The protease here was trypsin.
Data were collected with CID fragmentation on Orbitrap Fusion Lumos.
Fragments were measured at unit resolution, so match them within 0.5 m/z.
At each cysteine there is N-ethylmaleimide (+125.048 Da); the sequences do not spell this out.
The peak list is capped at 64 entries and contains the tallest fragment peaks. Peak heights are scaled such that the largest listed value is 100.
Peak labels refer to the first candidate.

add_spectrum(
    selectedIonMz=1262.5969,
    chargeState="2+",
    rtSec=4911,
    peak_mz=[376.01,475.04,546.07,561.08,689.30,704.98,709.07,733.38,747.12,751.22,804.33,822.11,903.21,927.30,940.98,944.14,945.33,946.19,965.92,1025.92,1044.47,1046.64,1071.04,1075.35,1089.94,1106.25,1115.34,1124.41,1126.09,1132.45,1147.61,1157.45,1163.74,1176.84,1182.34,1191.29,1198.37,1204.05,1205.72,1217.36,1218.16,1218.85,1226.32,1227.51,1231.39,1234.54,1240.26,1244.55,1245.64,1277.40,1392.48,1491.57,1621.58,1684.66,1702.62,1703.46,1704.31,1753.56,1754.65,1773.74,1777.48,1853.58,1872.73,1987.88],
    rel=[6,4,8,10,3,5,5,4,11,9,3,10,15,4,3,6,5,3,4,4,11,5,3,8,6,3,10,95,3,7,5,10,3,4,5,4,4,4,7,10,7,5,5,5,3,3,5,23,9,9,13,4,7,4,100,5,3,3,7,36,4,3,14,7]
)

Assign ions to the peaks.
561.08 = y_5, 747.12 = y_7, 751.22 = b_6, 804.33 = b_7-H2O, 822.11 = b_7, 903.21 = y_9, 1075.35 = y_11, 1115.34 = b_10-NH3, 1124.41 = y_22²⁺, 1132.45 = b_10, 1277.40 = y_13, 1392.48 = y_14, 1491.57 = y_15, 1621.58 = b_15, 1684.66 = y_17-H2O, 1702.62 = y_17, 1703.46 = y_17 isotope, 1773.74 = y_18, 1872.73 = y_19, 1987.88 = y_20

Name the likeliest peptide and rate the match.
IYPYDVAPNVDTTGDGVADEGSLR (confidence 99%)

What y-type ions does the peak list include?
y5, y7, y9, y11, y13, y14, y15, y17, y18, y19, y20 and y22.

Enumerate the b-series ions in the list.
b6, b7, b10 and b15.

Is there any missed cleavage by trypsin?
Missed cleavages: none.